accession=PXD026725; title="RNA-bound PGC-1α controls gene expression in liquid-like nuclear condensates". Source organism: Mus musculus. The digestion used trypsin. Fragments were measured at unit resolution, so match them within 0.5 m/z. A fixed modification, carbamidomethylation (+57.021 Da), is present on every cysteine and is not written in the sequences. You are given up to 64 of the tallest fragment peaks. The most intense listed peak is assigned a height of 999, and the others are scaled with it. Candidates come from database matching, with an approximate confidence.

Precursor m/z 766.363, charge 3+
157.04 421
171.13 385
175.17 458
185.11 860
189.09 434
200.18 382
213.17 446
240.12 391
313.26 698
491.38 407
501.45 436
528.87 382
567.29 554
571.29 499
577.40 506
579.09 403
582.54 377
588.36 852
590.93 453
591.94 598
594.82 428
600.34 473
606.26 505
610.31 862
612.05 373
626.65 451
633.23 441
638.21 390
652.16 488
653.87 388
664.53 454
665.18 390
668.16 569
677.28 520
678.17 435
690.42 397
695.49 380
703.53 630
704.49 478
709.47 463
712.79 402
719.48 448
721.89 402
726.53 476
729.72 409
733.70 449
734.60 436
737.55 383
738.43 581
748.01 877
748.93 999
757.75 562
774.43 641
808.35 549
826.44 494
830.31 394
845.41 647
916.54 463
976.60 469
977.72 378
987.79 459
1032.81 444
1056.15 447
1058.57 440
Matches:
1. SEQSNGSVLHEAAAAAADSPAGTR | 0.90
PTMs: none
Molecular formula: C92H149N31O38
Theoretical neutral mass: 2296.0680 Da
Matched intensity: 17%
Taxon: Mus musculus
Measured neutral mass: 2296.067 Da
Order not fixed by the main ion series: S1-S7, V8-A12, P20-T23
Identified fragments:
588.36  y6+
845.41  y9+
774.43  y8+
703.53  y7+
916.54  y10+
175.17  y1+
1058.57  y12+
501.45  y5+
189.09  a2+
690.42  b7+